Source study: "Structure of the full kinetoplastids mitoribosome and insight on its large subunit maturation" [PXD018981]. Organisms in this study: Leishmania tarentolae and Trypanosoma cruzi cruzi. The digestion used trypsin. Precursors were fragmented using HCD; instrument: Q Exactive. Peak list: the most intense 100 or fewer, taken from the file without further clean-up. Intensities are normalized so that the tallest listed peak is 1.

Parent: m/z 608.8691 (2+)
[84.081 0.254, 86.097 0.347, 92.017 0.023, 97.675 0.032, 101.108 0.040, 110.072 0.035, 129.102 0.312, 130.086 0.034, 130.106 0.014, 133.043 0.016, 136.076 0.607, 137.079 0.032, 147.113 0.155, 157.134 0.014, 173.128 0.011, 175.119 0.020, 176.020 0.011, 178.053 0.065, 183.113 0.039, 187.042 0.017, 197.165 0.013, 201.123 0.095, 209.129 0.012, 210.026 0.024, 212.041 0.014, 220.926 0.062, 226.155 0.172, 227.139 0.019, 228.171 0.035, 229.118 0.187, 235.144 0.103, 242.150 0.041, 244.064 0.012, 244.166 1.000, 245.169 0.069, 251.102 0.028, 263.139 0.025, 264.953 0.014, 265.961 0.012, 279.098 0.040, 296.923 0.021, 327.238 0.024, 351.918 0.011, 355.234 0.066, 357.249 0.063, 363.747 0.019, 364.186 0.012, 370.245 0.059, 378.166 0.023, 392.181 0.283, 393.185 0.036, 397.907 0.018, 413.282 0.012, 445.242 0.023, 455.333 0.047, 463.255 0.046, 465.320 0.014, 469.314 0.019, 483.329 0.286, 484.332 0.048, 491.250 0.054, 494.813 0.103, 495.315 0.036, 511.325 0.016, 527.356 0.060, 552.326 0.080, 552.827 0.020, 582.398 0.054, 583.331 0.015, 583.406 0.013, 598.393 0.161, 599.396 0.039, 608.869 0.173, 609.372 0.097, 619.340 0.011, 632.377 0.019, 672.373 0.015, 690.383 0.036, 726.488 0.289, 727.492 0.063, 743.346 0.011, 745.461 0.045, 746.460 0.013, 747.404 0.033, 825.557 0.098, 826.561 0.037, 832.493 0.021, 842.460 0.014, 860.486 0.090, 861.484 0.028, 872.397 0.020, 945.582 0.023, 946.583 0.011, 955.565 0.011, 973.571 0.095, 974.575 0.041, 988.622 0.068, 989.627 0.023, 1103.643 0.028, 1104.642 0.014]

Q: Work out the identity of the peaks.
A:
  147.113 y(1)
  244.166 y(2)
  357.249 y(3)
  527.356 y(5)
  598.393 y(6)
  726.488 y(7)
  363.747 y(7)++
  825.557 y(8)
  413.282 y(8)++
  988.622 y(9)
  494.813 y(9)++
  1103.643 y(10)
  552.326 y(10)++
  229.118 b(2)
  392.181 b(3)
  491.250 b(4)
  619.340 b(5)
  690.383 b(6)
  747.404 b(7)
  860.486 b(8)
  973.571 b(9)
  129.102 y(1)-H2O
  130.086 y(1)-NH3
  226.155 y(2)-H2O
  227.139 y(2)-NH3
  355.234 y(7)-NH3++
  672.373 b(6)-H2O
  955.565 b(9)-H2O
  201.123 a(2)
  364.186 a(3)
  463.255 a(4)
  832.493 a(8)
  945.582 a(9)
  608.869 parent++
  228.171 VK internal
  235.144 YV-CO internal
  242.150 AGL internal
  251.102 DY-CO internal
  263.139 YV internal
  279.098 DY internal
  370.245 KAGL internal
  378.166 DYV internal
  84.081 imm K-NH3
  86.097 imm L/I
  101.108 imm K
  136.076 imm Y
  130.106 y(1)-H2O iso1
  137.079 imm Y iso1
  245.169 y(2) iso1
  393.185 b(3) iso1
  495.315 y(9)++ iso1
  552.827 y(10)++ iso1
  599.396 y(6) iso1
  609.372 parent++ iso1
  727.492 y(7) iso1
  826.561 y(8) iso1
  861.484 b(8) iso1
  946.583 a(9) iso1
  974.575 b(9) iso1
  989.627 y(9) iso1
  1104.642 y(10) iso1

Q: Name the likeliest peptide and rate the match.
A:
  LDYVKAGLLPK (confidence 99%)

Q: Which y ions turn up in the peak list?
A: y1, y2, y3, y5, y6, y7, y8, y9 and y10.

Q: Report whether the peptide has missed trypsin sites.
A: Yes: after K5 (1 in all).